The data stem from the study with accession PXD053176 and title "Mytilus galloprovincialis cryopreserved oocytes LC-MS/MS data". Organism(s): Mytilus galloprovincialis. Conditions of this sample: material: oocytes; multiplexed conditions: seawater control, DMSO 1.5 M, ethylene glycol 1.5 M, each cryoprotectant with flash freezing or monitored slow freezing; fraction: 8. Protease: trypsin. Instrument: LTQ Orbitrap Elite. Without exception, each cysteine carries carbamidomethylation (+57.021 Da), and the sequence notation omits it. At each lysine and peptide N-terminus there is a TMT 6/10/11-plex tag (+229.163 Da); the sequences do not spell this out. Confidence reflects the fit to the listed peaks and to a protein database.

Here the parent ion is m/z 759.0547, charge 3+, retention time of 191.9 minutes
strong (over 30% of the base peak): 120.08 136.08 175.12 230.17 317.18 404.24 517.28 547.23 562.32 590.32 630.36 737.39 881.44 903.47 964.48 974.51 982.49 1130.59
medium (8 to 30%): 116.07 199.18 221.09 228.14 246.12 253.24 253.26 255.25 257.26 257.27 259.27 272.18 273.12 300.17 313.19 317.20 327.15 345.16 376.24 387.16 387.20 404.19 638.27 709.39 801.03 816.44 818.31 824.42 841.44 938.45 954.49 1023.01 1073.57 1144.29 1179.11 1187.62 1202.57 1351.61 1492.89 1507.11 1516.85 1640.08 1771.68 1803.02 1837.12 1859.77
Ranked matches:
1. SSWFSGTYGVASWLINDR (prob. 99%)
Modifications: only the fixed ones
Molecular formula: C102[13C]4H152N25[15N]O30
Theoretical neutral mass: 2274.1272 Da
Explained intensity: 70%
Protein: Uncharacterized protein (MGAL_10B016888, A0A8B6EW25)
Organism: Mytilus galloprovincialis
Neutral mass: 2274.142 Da
Residues whose order the peaks leave open: N16-D17
Peaks accounted for: 175.12 [y1]; 404.19 [y3]; 517.28 [y4]; 630.36 [y5]; 816.44 [y6]; 903.47 [y7]; 974.51 [y8]; 1073.57 [y9]; 1130.59 [y10]; 317.20 [b1]; 404.24 [b2]; 590.32 [b3]; 737.39 [b4]; 824.42 [b5]; 881.44 [b6]; 982.49 [b7]; 1202.57 [b9]; 273.12 [y2-NH3]; 387.16 [y3-NH3]; 964.48 [b7-H2O]; 376.24 [a2]; 562.32 [a3]; 709.39 [a4]; 954.49 [a7]; 221.09 [int. YG]; 228.14 [int. IN]; 272.18 [int. WL-CO]; 300.17 [int. WL]; 327.15 [int. ASW-H2O]; 345.16 [int. ASW]; 387.20 [int. SWL]; 120.08 [imm. F]; 136.08 [imm. Y]; 230.17 [whole tag]